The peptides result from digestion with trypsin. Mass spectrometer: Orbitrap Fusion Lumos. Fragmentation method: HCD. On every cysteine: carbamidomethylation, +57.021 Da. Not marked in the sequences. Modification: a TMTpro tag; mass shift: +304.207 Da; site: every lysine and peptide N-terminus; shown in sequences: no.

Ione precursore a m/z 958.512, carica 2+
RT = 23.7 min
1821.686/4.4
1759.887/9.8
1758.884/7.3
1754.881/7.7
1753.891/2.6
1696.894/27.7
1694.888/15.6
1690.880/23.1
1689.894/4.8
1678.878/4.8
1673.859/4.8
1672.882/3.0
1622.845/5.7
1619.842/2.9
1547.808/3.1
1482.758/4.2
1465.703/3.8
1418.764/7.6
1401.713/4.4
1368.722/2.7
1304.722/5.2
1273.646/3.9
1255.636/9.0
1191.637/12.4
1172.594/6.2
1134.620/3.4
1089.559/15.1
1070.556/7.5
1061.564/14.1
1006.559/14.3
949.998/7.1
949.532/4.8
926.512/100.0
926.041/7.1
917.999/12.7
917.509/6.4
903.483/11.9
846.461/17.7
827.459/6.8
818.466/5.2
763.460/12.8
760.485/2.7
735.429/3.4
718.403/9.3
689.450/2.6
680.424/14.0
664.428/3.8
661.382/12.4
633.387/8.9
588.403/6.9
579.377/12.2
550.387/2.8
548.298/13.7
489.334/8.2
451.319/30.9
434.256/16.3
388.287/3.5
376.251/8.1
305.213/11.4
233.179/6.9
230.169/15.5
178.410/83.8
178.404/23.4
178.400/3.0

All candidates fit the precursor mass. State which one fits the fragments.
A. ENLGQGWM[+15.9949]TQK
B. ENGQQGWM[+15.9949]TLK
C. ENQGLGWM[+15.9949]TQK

Choice A, ENLGQGWM[+15.9949]TQK.

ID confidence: 0.99
Assignments:
m/z 926.512: parent-64^2
m/z 451.319: y1
m/z 846.461: b5
m/z 434.256: b1
m/z 1089.559: b7
m/z 1006.559: y6-64
m/z 1061.564: a7
m/z 680.424: y3
m/z 548.298: b2
m/z 763.460: y4-64
m/z 661.382: b3
m/z 1191.637: y8-64
m/z 579.377: y2
m/z 903.483: b6
m/z 305.213: cleaved tag
m/z 718.403: b4
m/z 1255.636: y8
m/z 633.387: a3
m/z 1418.764: y10-64
m/z 1070.556: y6
m/z 949.998: parent-17^2
m/z 827.459: y4
m/z 1172.594: b8-64
m/z 1304.722: y9-64
m/z 818.466: a5
m/z 1482.758: y10
m/z 1273.646: b9-64
m/z 1465.703: b10
m/z 1134.620: y7-64
m/z 1368.722: y9